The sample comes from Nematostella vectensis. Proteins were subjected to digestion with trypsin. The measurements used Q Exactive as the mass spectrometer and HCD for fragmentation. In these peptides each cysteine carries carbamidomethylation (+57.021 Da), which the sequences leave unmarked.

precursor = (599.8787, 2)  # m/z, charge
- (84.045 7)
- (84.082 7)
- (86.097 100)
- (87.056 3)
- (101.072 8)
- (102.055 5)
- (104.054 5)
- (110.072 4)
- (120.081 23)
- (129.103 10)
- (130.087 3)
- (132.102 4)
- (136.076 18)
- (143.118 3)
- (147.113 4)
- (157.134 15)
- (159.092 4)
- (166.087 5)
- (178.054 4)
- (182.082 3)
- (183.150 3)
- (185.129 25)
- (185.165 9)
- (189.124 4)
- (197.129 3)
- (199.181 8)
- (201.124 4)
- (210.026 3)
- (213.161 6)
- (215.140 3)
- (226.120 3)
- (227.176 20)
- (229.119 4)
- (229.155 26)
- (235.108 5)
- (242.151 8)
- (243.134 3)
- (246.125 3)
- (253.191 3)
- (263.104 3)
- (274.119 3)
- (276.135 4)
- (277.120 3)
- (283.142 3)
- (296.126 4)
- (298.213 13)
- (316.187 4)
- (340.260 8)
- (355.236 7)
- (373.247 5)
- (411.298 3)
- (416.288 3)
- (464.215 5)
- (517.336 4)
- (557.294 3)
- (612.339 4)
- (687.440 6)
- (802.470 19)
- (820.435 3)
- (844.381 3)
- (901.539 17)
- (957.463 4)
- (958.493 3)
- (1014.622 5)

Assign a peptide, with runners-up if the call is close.
ALIVDAVTGIVK
How sure: high

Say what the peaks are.
84.082 [immonium K-NH3], 86.097 [immonium L/I], 129.103 [y1-H2O], 130.087 [y1-NH3], 147.113 [y1], 157.134 [a2], 185.129 [b2], 185.165 [IV-CO internal], 199.181 [LI-CO internal], 201.124 [VT internal], 213.161 [IV internal], 227.176 [LI internal], 229.155 [y2-NH3], 298.213 [b3], 416.288 [y4], 517.336 [y5], 687.440 [y7], 802.470 [y8], 901.539 [y9], 1014.622 [y10]

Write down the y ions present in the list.
y1, y4, y5, y7, y8, y9 and y10.

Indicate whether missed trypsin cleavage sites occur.
Count: 0.

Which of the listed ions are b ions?
b2 and b3.

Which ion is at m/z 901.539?
m/z 901.539 is identified as y9, representing the last 9 residues (VDAVTGIVK), charge 1+.